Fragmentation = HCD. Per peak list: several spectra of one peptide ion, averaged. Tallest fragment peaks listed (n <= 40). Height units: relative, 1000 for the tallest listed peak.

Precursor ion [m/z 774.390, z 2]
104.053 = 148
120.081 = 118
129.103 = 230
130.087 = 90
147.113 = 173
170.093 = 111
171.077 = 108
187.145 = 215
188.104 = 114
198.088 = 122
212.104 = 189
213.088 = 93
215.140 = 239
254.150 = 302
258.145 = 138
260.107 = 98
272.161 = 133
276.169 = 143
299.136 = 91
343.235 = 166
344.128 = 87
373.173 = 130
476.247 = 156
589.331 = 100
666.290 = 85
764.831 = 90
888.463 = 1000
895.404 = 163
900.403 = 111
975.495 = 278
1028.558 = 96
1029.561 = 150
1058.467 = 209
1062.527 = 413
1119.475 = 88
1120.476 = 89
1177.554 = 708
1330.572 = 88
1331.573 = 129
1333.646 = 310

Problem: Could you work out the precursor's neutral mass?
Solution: With 1.00728 as the proton mass, (m/z − 1.00728) × 2 = 1546.765 Da.

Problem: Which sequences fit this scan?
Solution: ITGVDSSPAMIAETR
P(correct): 0.99

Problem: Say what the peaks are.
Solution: {"y8": 888.463, "y11": 1177.554, "y10": 1062.527, "y13": 1333.646, "b3-H2O": 254.150, "y9": 975.495, "b2": 215.140, "a2": 187.145, "y4": 476.247, "M immonium": 104.053, "y2": 276.169, "TGV internal": 258.145, "b3": 272.161, "TGVD internal": 373.173, "y5": 589.331}

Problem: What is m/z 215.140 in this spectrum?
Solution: Ion: b2. m/z: 215.140. Corresponds to the first 2 residues (IT), charge 1+.

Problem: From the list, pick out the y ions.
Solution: y2, y4, y5, y8, y9, y10, y11 and y13.

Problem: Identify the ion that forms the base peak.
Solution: The annotation at m/z 888.463 is y8, which stands for the last 8 residues (PAMIAETR), charge 1+.

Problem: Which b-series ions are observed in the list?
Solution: b2 and b3.